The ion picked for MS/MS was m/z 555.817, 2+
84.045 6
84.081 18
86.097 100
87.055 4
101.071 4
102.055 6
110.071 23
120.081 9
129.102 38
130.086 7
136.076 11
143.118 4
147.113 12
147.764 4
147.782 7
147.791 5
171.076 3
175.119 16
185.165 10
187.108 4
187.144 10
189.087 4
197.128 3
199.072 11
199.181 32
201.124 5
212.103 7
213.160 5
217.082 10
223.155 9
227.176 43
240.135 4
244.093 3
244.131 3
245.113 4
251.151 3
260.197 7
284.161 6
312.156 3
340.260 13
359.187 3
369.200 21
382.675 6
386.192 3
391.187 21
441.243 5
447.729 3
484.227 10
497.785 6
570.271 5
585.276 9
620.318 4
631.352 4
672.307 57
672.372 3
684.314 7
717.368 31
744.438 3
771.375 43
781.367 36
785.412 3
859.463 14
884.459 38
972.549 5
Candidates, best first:
1. LLLVSTN(+0.98)GHR (very high)
Modified residues: deamidation on N7; Chemical formula: C48H83N15O15; Matched intensity: 56%; Observed mass: 1109.619 Da; Order not shown by the fragments: G8-H9
Fragment assignments:
* 175.12 = y_1
* 369.20 = y_3
* 484.23 = y_4
* 585.28 = y_5
* 672.31 = y_6
* 771.38 = y_7
* 386.19 = y_7²⁺
* 884.46 = y_8
* 227.18 = b_2
* 340.26 = b_3
* 199.18 = a_2
* 171.08 = int(ST-H2O)
* 185.17 = int(LV-CO)
* 187.11 = int(VS)
* 189.09 = int(ST)
* 199.07 = int(TN(+0.98)-H2O)
* 213.16 = int(LV)
* 217.08 = int(TN(+0.98))
* 86.10 = L/I immonium
* 110.07 = H immonium

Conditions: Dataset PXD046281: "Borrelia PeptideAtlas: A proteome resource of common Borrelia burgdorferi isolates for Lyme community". The sample was sourced from Borreliella burgdorferi. Sample conditions: run type: fraction series; strain: B31-5A4; extract: total proteome, high pH reversed-phase fractionation; fraction: fraction 5.